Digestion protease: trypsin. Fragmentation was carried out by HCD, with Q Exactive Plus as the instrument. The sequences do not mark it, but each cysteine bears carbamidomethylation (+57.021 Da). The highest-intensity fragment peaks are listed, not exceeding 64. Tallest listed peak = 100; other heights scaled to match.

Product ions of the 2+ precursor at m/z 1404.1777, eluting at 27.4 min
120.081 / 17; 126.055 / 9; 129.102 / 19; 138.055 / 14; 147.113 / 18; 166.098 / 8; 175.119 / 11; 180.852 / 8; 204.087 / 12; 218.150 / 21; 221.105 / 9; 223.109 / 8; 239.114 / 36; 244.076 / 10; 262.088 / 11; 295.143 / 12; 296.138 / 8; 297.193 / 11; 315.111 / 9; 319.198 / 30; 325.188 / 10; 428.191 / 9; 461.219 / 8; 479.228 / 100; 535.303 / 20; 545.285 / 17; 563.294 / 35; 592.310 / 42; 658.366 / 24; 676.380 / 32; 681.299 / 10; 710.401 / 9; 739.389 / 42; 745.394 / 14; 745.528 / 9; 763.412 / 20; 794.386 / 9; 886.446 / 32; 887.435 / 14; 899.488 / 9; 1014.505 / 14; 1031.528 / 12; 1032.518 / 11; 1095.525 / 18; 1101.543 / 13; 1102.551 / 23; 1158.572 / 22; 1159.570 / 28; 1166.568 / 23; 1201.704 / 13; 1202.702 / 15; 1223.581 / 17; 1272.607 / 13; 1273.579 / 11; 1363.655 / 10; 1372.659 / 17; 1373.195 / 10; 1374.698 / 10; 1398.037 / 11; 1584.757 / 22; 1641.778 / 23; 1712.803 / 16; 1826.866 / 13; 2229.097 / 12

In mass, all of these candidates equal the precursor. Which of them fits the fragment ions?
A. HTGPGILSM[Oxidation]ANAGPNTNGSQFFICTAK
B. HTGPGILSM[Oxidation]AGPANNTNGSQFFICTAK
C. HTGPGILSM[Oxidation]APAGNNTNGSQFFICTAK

A, sequence HTGPGILSM[Oxidation]ANAGPNTNGSQFFICTAK. Matched b and y ions: 23 for A, 17 for B and 17 for C.

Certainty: 99%
Matched peaks:
147.113 → y1
218.150 → y2
319.198 → y3
479.228 → y4
592.310 → y5
739.389 → y6
886.446 → y7
1014.505 → y8
1101.543 → y9
1158.572 → y10
1272.607 → y11
1584.757 → y14
1641.778 → y15
1712.803 → y16
1826.866 → y17
239.114 → b2
296.138 → b3
563.294 → b6
676.380 → b7
763.412 → b8
1095.525 → b11
1166.568 → b12
1223.581 → b13
129.102 → y1-H2O
461.219 → y4-H2O
221.105 → b2-H2O
545.285 → b6-H2O
658.366 → b7-H2O
745.394 → b8-H2O
1031.528 → b11-CH4SO
535.303 → a6
244.076 → int. CT-H2O
262.088 → int. CT
295.143 → int. FF
325.188 → int. GPGI
120.081 → Imm-F
1159.570 → y10 M+1